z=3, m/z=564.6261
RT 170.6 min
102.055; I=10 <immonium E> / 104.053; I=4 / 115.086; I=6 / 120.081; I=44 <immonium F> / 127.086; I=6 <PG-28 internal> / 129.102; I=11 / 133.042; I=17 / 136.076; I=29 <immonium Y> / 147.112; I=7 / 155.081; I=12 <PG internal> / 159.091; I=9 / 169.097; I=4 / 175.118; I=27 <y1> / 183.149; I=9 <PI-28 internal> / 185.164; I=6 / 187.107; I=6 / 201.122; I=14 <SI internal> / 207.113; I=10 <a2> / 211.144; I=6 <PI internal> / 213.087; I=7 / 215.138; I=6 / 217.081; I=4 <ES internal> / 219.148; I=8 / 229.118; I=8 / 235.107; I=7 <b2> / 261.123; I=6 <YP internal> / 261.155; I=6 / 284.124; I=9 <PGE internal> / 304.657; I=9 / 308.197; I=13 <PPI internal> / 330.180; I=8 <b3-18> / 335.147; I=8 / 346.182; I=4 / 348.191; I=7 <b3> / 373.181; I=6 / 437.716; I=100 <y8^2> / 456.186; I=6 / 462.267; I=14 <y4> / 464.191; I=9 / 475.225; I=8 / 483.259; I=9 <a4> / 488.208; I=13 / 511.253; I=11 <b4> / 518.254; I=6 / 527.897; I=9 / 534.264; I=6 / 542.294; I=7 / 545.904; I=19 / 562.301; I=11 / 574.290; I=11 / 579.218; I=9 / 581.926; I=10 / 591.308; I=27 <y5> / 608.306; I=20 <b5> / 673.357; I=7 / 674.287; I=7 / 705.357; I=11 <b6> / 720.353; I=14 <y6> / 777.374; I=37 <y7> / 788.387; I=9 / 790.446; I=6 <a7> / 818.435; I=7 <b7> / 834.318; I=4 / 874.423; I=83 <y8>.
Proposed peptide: FSIYPPIPGEESSLR - firm
Molecular formula: C78H118N18O24
Precursor error: -0.1 ppm
From protein: Small ribosomal subunit protein uS11m (MRPS11, P82912)
Order not fixed by the main ion series: F1-S2, S12-L14

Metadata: The sample under study is from Homo sapiens. Recorded for this sample: material: colorectal tissue, microdissected cells (FFPE); clinical group: normal mucosa. The protease here was trypsin. MS/MS fragmentation: HCD.